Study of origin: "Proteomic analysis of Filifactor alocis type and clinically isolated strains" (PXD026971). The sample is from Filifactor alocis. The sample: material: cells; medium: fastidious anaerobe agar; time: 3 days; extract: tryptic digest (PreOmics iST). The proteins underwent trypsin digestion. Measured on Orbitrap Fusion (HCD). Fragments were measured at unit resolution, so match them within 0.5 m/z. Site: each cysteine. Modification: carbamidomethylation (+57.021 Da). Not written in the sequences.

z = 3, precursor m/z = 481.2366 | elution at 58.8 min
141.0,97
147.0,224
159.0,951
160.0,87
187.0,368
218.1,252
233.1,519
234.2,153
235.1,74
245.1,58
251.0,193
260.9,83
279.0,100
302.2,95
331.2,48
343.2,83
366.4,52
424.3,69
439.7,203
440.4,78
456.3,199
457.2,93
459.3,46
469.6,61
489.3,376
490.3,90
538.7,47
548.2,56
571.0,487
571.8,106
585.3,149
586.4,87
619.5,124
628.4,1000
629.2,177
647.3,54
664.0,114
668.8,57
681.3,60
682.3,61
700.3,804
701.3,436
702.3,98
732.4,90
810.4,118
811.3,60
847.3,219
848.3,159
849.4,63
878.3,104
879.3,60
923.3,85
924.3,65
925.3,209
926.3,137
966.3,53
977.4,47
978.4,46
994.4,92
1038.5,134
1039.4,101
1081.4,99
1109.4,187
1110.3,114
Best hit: DADYVFRDEIAK
Confidence: almost certain
Also possible: n/a
PTMs: none
Monoisotopic mass: 1440.6885 Da
Precursor mass error: -0.4 ppm
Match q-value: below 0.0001
From protein: GMP synthase [glutamine-hydrolyzing] (guaA, D6GQT5)
Residues the ladder does not order: R7-E9
Matched peaks: {"y1": 147.0, "a2": 159.0, "b2": 187.0, "y2": 218.1, "b4++": 233.1, "b3": 302.2, "y3": 331.2, "y6++": 366.4, "y7++": 439.7, "y8++": 489.3, "y9++": 571.0, "y10++": 628.4, "y11++": 664.0, "y7": 878.3, "y7 M+1": 879.3, "y8": 977.4}